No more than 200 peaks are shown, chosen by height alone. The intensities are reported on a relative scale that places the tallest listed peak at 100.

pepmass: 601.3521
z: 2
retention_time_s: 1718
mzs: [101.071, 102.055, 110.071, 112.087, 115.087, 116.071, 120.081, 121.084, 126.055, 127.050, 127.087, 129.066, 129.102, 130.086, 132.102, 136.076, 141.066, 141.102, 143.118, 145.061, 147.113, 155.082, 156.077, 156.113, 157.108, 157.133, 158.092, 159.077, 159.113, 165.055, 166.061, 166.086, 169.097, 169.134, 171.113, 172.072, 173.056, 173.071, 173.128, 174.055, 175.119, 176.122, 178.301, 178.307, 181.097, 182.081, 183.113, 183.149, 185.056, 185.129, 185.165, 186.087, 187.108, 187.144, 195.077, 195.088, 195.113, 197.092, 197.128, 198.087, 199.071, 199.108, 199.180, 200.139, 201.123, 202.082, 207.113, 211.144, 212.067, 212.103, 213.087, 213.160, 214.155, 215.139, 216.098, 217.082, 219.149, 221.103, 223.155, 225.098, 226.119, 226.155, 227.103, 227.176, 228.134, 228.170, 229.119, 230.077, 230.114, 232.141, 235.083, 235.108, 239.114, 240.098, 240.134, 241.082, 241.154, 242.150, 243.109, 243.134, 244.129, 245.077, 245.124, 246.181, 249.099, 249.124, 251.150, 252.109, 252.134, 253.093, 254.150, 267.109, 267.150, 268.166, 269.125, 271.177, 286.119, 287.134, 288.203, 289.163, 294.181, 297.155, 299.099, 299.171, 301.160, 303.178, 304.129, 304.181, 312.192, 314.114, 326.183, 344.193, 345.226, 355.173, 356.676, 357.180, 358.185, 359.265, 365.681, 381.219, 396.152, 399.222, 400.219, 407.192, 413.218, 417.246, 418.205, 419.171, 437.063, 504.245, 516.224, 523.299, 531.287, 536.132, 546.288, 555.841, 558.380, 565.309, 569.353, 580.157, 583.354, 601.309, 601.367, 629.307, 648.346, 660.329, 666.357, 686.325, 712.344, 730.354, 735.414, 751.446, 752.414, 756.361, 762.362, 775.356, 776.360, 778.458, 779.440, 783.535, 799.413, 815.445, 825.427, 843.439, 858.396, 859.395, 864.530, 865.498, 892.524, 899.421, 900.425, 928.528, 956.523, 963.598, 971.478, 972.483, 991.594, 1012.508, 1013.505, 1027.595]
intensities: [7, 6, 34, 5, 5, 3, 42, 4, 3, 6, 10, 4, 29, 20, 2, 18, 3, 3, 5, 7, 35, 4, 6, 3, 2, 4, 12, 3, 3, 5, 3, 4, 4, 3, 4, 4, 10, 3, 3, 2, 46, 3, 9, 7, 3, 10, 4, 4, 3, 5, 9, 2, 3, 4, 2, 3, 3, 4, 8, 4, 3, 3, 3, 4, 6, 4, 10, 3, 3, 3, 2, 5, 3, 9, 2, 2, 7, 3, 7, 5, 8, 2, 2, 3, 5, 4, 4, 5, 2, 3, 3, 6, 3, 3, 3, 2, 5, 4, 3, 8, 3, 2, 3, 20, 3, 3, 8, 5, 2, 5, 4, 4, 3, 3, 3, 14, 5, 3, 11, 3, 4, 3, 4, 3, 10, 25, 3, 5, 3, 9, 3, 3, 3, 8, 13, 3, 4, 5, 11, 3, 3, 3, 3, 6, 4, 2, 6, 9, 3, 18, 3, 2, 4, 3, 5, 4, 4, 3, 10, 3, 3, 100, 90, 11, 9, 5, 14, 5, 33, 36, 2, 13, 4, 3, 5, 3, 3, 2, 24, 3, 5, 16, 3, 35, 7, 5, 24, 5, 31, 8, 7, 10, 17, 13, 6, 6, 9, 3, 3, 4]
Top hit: M(ox)RDPITILVK
Confidence: confident
Runners-up: -
Mods: oxidation on M1 | Calculated mass: 1200.6900 Da | Backbone bonds with an ion: 7 of 9 | From protein: Eukaryotic initiation factor 4A (O3P69_006592, A0AAW0U6S6) | Location: 254-263 | Cleavage: one end was not made by the enzyme | Residues the ladder does not order: M1-D3
Interpreted peaks:
- imm R-NH3, 112.087
- y1-H2O, 129.102
- y1-NH3, 130.086
- y1, 147.113
- y2-H2O, 228.170
- y2, 246.181
- PIT-H2O internal, 294.181
- PIT internal, 312.192
- b3-CH4SO, 355.173
- b6-H2O^2, 356.676
- b6-H2O^2 isotope, 357.180
- y3, 359.265
- b6^2, 365.681
- b7-H2O^2, 413.218
- b3, 419.171
- b4, 516.224
- b5-CH4SO, 565.309
- precursor-CH4SO^2, 569.353
- a5, 601.309
- b5, 629.307
- b6-CH4SO, 666.357
- b6-H2O, 712.344
- b6, 730.354
- b7-CH4SO, 779.440
- y7, 783.535
- a7, 815.445
- b7-H2O, 825.427
- b7, 843.439
- b8-CH4SO, 892.524
- a8, 928.528
- b8, 956.523
- b9-CH4SO, 991.594

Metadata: Taxon: Scylla paramamosain. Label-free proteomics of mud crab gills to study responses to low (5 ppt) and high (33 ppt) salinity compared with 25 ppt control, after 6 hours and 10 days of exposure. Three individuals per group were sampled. Digest: trypsin. Instrument: Orbitrap Fusion Lumos, HCD.